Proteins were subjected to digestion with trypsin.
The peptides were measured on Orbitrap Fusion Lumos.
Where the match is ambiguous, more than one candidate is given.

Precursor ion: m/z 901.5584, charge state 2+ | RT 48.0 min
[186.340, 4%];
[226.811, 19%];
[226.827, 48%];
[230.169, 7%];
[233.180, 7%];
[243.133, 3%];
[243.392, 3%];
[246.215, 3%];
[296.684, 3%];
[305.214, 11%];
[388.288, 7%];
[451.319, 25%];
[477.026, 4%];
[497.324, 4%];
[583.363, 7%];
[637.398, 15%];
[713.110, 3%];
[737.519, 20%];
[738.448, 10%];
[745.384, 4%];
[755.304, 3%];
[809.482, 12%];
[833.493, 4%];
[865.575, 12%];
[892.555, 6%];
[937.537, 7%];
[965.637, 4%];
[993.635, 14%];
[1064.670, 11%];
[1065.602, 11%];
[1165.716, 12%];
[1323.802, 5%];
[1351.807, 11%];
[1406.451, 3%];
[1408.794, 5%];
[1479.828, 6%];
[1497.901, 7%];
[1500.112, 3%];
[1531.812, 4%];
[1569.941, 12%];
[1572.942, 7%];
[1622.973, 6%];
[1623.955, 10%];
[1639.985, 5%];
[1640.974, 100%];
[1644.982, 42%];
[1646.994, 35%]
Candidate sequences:
- [TMTpro]-K[TMTpro]QQATWK[TMTpro]	0.99
Modifications: a TMTpro tag on the N-terminus, a TMTpro tag on K1 and a TMTpro tag on K7 | Chemical formula: C64[13C]21H139N15[15N]6O20 | Share of listed intensity explained: 34% | Backbone bonds with an ion: 6 of 6 | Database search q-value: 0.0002 | Stretches of unproven order: none
Ion assignments:
[186.340, 4%] ?;
[226.811, 19%] ?;
[226.827, 48%] ?;
[230.169, 7%] ?;
[233.180, 7%] ?;
[243.133, 3%] ?;
[243.392, 3%] ?;
[246.215, 3%] ?;
[296.684, 3%] ?;
[305.214, 11%] intact tag;
[388.288, 7%] ?;
[451.319, 25%] y1;
[477.026, 4%] ?;
[497.324, 4%] ?;
[583.363, 7%] b5 2+;
[637.398, 15%] y2;
[713.110, 3%] ?;
[737.519, 20%] b1;
[738.448, 10%] y3;
[745.384, 4%] ?;
[755.304, 3%] ?;
[809.482, 12%] y4;
[833.493, 4%] ?;
[865.575, 12%] b2;
[892.555, 6%] parent-H2O 2+;
[937.537, 7%] y5;
[965.637, 4%] a3;
[993.635, 14%] b3;
[1064.670, 11%] b4;
[1065.602, 11%] y6;
[1165.716, 12%] b5;
[1323.802, 5%] a6;
[1351.807, 11%] b6;
[1406.451, 3%] ?;
[1408.794, 5%] ?;
[1479.828, 6%] ?;
[1497.901, 7%] ?;
[1500.112, 3%] ?;
[1531.812, 4%] ?;
[1569.941, 12%] ?;
[1572.942, 7%] ?;
[1622.973, 6%] ?;
[1623.955, 10%] ?;
[1639.985, 5%] ?;
[1640.974, 100%] ?;
[1644.982, 42%] ?;
[1646.994, 35%] ?